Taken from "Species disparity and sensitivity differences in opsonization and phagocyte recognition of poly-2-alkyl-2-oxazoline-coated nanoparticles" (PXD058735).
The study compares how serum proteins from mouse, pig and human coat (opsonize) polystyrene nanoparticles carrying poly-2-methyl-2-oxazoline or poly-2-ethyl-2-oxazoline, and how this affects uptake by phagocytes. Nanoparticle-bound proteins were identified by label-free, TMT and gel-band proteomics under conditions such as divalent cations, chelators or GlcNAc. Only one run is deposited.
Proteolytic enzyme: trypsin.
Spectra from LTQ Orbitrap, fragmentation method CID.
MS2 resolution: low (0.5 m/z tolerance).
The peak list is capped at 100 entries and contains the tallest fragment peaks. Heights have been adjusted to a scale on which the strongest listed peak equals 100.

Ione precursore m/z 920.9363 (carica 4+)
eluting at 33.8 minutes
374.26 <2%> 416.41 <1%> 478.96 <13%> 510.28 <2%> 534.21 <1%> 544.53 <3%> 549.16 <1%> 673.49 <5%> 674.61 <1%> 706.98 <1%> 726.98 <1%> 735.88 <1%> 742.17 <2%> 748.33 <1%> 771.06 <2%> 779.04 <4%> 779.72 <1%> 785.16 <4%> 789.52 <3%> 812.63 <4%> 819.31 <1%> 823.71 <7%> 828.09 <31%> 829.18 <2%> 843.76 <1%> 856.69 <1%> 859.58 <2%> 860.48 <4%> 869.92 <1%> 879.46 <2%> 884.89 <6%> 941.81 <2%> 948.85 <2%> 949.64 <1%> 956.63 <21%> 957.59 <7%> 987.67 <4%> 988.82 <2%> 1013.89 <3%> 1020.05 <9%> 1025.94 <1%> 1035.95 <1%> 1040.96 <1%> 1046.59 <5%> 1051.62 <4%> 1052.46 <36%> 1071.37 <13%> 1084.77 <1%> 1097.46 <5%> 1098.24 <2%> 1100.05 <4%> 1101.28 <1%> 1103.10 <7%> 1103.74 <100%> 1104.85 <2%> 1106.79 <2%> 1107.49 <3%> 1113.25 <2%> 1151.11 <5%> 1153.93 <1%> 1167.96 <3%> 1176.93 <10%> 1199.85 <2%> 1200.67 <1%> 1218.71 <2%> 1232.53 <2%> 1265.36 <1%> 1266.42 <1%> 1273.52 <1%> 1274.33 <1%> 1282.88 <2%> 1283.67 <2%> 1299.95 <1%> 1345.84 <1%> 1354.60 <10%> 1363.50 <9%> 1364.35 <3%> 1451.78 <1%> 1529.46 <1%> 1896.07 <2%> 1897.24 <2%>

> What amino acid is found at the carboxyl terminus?
That is arginine (R).

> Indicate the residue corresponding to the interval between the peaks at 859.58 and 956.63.
With a residue mass of 97.05, proline (P) matches the gap of 97.05.

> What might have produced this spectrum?
EDEPGPPPEVHVWWEEPKWQGSQPWEQALGR
Estimated confidence: 0.99
Not ruled out: none

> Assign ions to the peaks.
y5 544.53 | y6 673.49 | y7 859.58 | y8 956.63 | y8(2+) 478.96 | y18(2+) 1106.79 | y19(2+) 1199.85 | b14(2+) 828.09 | b23(2+) 1363.50 | b23-17(2+) or b23-18(2+) 1354.60 | y6+i 674.61